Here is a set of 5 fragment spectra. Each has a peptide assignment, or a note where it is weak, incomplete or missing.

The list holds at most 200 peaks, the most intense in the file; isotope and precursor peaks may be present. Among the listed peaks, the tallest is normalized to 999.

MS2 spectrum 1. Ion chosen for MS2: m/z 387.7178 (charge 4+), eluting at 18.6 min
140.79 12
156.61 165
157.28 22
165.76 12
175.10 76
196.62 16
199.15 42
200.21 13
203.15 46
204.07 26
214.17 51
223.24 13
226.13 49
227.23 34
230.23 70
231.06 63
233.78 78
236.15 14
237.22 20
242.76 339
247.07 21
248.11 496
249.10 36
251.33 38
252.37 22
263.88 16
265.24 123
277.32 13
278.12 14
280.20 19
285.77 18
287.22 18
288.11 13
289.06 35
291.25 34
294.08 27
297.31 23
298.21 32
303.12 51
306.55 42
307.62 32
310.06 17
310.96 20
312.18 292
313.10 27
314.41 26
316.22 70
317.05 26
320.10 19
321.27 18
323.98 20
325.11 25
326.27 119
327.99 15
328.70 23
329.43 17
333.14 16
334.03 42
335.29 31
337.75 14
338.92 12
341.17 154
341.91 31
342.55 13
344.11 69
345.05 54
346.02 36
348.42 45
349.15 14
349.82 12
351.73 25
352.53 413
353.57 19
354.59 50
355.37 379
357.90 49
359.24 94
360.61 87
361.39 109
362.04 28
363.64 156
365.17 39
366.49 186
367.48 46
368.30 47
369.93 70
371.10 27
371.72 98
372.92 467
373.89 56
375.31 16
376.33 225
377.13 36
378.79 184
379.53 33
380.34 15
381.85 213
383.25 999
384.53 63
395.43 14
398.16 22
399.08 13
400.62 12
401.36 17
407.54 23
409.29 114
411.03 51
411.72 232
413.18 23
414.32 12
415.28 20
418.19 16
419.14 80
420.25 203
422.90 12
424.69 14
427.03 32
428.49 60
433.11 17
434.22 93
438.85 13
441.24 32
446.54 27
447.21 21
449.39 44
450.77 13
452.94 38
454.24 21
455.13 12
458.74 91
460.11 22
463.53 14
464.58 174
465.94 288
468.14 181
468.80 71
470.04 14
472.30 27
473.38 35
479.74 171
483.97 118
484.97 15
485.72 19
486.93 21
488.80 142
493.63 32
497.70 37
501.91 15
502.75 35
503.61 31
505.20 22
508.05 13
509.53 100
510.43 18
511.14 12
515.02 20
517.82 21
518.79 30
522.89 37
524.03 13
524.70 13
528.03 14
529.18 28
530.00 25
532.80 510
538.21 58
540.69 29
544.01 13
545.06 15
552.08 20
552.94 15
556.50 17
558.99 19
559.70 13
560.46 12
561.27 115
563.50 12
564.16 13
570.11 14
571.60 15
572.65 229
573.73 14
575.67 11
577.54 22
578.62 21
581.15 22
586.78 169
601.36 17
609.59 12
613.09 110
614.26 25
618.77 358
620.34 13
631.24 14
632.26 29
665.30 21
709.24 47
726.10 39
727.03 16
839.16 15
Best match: no reliable match

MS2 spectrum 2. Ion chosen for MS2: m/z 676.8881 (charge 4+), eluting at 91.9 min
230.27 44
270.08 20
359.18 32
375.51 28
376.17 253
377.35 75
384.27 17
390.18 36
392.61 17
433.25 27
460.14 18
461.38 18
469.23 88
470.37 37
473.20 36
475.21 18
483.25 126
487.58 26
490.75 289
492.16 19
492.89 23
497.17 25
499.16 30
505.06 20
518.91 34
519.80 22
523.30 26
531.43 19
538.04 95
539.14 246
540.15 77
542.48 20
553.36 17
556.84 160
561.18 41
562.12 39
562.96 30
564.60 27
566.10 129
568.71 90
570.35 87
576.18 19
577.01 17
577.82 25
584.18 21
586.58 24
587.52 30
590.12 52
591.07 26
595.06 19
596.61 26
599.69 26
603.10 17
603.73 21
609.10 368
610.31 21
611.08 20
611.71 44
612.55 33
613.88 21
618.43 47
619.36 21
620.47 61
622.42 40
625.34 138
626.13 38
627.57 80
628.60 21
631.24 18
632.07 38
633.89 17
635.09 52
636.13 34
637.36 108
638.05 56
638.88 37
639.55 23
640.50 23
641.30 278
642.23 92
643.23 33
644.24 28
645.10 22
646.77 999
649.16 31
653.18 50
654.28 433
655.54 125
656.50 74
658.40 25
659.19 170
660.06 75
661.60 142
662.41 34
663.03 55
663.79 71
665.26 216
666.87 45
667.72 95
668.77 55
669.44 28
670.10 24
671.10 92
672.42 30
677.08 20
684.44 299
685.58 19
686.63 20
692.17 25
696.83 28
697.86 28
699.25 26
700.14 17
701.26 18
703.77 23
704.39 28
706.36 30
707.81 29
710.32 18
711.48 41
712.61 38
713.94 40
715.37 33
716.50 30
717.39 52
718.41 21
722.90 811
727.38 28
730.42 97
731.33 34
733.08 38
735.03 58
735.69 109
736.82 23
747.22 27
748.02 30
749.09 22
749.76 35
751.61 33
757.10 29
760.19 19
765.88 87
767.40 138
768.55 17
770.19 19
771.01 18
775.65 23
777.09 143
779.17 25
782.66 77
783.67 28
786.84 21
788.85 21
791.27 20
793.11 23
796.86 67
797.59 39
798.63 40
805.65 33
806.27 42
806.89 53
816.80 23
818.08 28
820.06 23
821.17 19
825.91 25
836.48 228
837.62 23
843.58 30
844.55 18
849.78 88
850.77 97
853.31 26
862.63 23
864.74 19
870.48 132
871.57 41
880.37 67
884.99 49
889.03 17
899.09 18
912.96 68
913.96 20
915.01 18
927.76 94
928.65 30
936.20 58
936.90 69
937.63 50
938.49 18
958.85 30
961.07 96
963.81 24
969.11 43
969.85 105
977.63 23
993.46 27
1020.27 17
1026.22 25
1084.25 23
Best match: [+229.1629]-EIH[+57.0215]LWFK[+229.1629]PEELIDYK[+229.1629]
ID confidence: fair
Peaks accounted for:
* 376.17 = y1
* 377.35 = y1 iso1
* 483.25 = b5++
* 490.75 = b7+++
* 539.14 = y2
* 540.15 = y2 iso1
* 556.84 = b6++
* 566.10 = b9+++
* 609.10 = b10+++
* 646.77 = b11+++
* 654.28 = y3
* 684.44 = b12+++
* 722.90 = b13+++
* 735.69 = b7++
* 767.40 = y4
* 768.55 = y4 iso1
* 870.48 = y10++
* 969.85 = b11++

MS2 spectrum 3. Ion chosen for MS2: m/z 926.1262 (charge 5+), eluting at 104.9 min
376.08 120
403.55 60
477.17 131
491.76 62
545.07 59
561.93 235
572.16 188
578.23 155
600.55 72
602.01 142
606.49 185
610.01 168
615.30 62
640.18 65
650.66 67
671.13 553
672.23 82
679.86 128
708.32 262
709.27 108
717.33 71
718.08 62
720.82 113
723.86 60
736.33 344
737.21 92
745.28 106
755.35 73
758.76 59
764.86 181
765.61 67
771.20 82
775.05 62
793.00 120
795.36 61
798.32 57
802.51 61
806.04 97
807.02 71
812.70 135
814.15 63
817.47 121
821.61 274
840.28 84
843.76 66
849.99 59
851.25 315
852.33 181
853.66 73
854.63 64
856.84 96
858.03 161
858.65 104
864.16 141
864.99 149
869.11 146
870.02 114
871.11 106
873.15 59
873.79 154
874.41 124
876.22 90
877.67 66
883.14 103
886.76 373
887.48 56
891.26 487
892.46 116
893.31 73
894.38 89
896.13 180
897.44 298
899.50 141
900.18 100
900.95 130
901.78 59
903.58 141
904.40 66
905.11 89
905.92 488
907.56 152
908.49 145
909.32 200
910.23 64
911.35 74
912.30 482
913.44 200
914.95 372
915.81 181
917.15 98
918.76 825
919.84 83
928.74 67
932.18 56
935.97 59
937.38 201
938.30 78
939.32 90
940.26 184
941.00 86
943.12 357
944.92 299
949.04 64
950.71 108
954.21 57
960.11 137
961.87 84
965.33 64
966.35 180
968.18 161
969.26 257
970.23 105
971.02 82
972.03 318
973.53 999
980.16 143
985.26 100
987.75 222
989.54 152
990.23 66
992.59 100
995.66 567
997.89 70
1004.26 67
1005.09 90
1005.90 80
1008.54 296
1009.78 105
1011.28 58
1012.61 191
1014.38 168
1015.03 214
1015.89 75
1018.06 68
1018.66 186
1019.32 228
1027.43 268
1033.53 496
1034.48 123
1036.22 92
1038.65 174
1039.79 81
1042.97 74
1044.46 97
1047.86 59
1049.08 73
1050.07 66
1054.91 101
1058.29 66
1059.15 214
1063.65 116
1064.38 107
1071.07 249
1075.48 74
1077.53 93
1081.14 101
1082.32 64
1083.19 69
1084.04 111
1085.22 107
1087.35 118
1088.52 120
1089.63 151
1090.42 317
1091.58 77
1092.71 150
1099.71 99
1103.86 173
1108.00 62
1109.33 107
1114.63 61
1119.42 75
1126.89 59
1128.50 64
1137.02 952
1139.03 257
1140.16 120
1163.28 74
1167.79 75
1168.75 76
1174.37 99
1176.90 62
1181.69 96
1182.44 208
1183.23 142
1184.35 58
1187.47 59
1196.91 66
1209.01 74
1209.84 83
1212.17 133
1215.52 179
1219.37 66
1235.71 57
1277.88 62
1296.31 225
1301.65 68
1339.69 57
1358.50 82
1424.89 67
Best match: [+229.1629]-QVDVPTLTGAFGILASHVPTLQVLRPGLVVVHTEDGTTTK[+229.1629] with an M+1 precursor
ID confidence: tentative
Alternatives: [+229.1629]-QVDVPTLTGAFGILASHVPTLQ[+0.9840]VLRPGLVVVHTEDGTTTK[+229.1629] - speculative; [+229.1629]-QVDVPTLTGAFGILASHVPTLQVLR[+0.9840]PGLVVVHTEDGTTTK[+229.1629] - speculative
Peaks accounted for (top candidate):
* 376.08 = y1
* 477.17 = y2
* 572.16 = b3
* 578.23 = y3
* 671.13 = b4
* 672.23 = b4 iso1
* 736.33 = y5
* 737.21 = y5 iso1
* 851.25 = y6
* 852.33 = y6 iso1
* 943.12 = y24+++
* 972.03 = y25+++
* 995.66 = y26+++
* 1033.53 = y27+++
* 1358.50 = b11

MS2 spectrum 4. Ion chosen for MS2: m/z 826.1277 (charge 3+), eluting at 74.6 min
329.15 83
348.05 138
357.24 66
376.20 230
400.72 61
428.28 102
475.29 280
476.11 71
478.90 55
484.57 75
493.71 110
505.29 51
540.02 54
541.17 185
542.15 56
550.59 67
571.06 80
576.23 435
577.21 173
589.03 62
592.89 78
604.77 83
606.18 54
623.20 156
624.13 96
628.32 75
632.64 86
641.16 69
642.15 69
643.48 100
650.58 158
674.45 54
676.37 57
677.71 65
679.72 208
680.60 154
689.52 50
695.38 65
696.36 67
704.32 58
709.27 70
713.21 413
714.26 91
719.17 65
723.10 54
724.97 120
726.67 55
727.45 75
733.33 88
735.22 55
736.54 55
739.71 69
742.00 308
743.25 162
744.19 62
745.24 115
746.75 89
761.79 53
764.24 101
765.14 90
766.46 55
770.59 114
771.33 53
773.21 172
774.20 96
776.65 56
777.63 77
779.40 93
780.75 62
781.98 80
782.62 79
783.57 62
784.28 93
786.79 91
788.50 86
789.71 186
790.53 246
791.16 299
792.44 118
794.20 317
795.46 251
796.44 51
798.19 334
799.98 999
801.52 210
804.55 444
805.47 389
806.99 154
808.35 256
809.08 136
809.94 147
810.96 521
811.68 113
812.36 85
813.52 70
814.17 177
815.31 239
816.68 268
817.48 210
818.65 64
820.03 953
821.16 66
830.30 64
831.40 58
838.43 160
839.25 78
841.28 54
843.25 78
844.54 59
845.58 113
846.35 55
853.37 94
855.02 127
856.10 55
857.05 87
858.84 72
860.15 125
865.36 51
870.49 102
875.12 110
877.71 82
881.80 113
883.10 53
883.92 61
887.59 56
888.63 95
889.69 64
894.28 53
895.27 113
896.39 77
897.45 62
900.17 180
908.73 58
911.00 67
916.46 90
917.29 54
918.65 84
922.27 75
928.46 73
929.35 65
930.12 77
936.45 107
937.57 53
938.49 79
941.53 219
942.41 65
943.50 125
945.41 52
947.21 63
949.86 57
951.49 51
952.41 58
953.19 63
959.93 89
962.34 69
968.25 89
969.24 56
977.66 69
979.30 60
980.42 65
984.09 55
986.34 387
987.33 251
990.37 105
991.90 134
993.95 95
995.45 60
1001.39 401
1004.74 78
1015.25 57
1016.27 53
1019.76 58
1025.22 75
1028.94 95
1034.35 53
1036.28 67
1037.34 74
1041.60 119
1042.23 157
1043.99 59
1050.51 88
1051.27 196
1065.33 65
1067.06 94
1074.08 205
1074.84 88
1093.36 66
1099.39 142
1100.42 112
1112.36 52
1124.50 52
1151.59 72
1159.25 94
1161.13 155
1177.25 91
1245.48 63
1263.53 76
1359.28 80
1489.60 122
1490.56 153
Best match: [+229.1629]-VVLTTSC[+57.0215]GESLIWSHTVK[+229.1629] with an M+1 precursor
ID confidence: firm
Peaks accounted for:
* 329.15 = b1
* 376.20 = y1
* 428.28 = b2
* 475.29 = y2
* 476.11 = y2 iso1
* 541.17 = b3
* 542.15 = b3 iso1
* 576.23 = y3
* 577.21 = y3 iso1
* 650.58 = y9++
* 713.21 = y4
* 714.26 = y4 iso1
* 745.24 = b12++
* 812.36 = b6-H2O
* 820.03 = parent-H2O+++
* 830.30 = b6
* 838.43 = b13++
* 881.80 = b14++
* 986.34 = y6
* 987.33 = y6 iso1
* 990.37 = b7
* 1001.39 = b16++
* 1050.51 = b17++
* 1074.08 = y17++
* 1099.39 = y7
* 1100.42 = y7 iso1
* 1263.53 = b10
* 1489.60 = b12

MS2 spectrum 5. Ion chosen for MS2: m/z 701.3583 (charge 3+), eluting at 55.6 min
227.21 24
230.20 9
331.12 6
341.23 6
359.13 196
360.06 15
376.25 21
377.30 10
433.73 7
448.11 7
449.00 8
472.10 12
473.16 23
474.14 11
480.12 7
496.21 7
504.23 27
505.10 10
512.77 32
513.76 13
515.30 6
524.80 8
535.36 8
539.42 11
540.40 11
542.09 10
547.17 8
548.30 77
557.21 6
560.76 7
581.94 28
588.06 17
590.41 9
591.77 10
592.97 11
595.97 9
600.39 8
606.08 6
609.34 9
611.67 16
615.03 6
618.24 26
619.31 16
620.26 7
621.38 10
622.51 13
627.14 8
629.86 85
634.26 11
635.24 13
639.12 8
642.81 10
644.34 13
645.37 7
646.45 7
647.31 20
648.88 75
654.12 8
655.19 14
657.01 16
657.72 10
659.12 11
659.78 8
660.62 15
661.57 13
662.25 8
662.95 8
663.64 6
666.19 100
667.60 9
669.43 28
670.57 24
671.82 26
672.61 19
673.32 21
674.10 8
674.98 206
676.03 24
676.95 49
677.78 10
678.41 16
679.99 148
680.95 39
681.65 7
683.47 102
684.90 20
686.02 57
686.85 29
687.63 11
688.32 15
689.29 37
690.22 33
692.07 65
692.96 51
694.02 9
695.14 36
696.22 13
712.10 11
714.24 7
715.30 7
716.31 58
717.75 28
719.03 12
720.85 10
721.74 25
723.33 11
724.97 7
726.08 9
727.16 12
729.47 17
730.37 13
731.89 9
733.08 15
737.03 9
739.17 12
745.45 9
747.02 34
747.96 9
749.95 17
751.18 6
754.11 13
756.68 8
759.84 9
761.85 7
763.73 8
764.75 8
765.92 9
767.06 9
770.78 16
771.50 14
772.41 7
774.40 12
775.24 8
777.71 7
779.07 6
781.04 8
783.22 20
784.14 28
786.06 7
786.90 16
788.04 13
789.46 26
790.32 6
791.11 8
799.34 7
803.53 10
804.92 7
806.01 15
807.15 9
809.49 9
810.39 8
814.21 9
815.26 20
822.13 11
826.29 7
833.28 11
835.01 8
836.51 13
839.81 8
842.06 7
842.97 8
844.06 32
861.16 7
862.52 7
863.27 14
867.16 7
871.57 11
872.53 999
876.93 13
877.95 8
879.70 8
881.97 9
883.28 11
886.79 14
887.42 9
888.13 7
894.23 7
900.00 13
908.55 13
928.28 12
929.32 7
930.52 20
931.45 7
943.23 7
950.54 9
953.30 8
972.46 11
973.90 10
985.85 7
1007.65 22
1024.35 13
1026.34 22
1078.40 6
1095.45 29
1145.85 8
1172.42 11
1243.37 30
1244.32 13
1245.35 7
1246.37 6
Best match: [+229.1629]-TPGDFNYAYQK[+229.1629]PEN
ID confidence: firm
Peaks accounted for:
* 359.13 = y3
* 360.06 = y3 iso1
* 512.77 = b7++
* 548.30 = b8++
* 629.86 = b9++
* 716.31 = y4
* 872.53 = b11++
* 1007.65 = y6
* 1095.45 = b8

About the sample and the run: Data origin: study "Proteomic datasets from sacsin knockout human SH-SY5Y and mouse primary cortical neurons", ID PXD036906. The sample originates from Mus musculus. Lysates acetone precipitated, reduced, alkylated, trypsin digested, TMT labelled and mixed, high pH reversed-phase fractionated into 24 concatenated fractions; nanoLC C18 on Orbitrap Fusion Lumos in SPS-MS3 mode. Peptides were produced with trypsin as the protease. MS2 fragmentation method: CID. Fragment masses are of low resolution, good to about 0.5 m/z.